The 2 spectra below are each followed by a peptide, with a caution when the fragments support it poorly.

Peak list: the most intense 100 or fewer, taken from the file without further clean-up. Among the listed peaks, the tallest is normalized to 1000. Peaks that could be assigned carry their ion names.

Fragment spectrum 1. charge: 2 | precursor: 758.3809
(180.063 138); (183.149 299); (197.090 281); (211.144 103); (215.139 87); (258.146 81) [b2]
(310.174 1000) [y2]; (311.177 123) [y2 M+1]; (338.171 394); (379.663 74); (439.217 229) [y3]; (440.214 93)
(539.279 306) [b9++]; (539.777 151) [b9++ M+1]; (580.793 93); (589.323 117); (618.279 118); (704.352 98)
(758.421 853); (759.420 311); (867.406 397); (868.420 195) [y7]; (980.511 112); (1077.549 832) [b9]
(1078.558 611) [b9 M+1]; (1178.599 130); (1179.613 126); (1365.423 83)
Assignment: KEKDFQGMLEYK, 0.90

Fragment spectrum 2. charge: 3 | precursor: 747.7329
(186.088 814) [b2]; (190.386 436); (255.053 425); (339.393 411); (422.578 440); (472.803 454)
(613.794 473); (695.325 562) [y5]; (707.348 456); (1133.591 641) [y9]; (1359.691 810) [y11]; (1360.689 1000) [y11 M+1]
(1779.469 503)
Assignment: NADLQVLKPEPELVYEDLR, 0.60

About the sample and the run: For digestion, trypsin was used. Instrument: Orbitrap Exploris 480; fragmentation: HCD.